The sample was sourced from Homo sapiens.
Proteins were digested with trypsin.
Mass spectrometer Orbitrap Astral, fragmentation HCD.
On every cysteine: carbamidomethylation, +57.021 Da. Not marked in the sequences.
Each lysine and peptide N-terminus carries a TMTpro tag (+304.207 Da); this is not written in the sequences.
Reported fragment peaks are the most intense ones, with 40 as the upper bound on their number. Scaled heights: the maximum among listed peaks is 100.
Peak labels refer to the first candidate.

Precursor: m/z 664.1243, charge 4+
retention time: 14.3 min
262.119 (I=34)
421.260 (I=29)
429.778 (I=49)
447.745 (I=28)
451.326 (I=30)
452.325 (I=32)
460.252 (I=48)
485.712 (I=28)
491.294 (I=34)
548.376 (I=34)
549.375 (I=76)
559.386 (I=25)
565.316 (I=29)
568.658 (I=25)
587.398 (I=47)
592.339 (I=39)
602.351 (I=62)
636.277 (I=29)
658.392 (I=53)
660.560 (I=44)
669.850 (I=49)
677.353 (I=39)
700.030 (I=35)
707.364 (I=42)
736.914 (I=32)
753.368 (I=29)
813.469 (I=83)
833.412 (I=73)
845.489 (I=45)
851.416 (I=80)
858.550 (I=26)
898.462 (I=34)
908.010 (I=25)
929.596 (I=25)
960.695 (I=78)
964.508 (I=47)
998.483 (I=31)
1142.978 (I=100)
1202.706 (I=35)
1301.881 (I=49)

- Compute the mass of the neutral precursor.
  Applying (m/z − 1.00728) × 4 yields 2652.468 Da.

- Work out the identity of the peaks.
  {"y5": 858.550, "y5 2+": 429.778, "y6": 929.596, "y8": 1202.706, "y9 2+": 658.392, "y12 2+": 845.489, "b1": 491.294, "b2": 592.339, "b3": 707.364, "b5": 851.416, "b6": 964.508, "y5-NH3 2+": 421.260, "b5-H2O": 833.412}

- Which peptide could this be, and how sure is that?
  WTDGSIINFISWAPGKPR
Confidence in the match: 99%

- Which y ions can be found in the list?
  y5, y6, y8, y9 and y12.

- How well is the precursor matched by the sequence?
  The theoretical value, m/z 664.1241, yields a relative error of +0.3 ppm.

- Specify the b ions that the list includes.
  b1, b2, b3, b5 and b6.

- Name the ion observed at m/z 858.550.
  Peak m/z 858.550 -> y5: the last 5 residues (PGKPR), charge 1+.